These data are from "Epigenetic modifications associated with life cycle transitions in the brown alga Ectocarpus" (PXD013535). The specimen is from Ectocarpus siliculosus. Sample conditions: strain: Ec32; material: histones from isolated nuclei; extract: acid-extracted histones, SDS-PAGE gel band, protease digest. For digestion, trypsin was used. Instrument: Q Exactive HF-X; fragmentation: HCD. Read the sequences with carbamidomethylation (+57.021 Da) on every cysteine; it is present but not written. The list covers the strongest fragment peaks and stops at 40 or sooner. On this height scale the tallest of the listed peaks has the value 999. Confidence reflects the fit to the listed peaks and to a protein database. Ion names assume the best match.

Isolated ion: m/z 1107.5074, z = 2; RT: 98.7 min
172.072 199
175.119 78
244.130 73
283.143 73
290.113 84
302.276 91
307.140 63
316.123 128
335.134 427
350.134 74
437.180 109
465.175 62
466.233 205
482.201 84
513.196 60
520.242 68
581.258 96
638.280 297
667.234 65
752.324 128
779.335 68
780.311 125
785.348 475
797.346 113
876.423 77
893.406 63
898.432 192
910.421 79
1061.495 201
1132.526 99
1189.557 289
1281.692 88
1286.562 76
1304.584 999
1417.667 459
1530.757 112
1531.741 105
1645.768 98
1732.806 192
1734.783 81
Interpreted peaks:
466.233: y4
581.258: y5
638.280: y6
785.348: y7
898.432: y8
1061.495: y9
1132.526: y10
1189.557: y11
1304.584: y12
1417.667: y13
1530.757: y14
1645.768: y15
1732.806: y16
172.072: b2
335.134: b3
482.201: b4
797.346: b7
910.421: b8
1286.562: y12-H2O
465.175: b4-NH3
667.234: b6-NH3
779.335: b7-H2O
780.311: b7-NH3
893.406: b8-NH3
307.140: a3
350.134: int FSD
513.196: int YFSD
What it could be:
1. GNYFSDLLN(deam)GAYIFGDSTMK | confident
Theoretical neutral mass: 2212.9987 Da
Precursor error: +0.7 ppm
Matched intensity: 82%
Bonds covered: 15 of 19
Species: Ectocarpus siliculosus